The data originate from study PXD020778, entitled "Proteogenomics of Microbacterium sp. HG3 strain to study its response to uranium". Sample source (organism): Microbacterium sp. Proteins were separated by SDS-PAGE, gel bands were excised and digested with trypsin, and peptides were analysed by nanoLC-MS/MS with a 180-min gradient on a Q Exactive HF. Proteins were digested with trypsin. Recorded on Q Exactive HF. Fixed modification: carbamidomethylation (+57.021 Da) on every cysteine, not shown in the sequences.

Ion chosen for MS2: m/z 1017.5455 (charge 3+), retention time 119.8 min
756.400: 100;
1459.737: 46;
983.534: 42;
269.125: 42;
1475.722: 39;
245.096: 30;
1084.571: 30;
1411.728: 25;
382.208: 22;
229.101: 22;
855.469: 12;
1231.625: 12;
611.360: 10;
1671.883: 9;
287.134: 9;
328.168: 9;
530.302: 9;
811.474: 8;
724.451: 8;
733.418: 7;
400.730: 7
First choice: AQSIPM(ox)VVALIAGQPVPMFTGAVPEQQVR
P(correct): 50%
Competing matches: AQSIPMVVALIAGQPVPM(ox)FTGAVPEQQVR, 40%
Fragment annotation (first sequence): PM internal at 229.101; PM(ox) internal at 245.096; b3-H2O at 269.125; b3 at 287.134; VPM internal at 328.168; b4-H2O at 382.208; y4 at 530.302; y6 at 756.400; y7 at 855.469; y9 at 983.534; y10 at 1084.571; y11 at 1231.625; y13 at 1459.737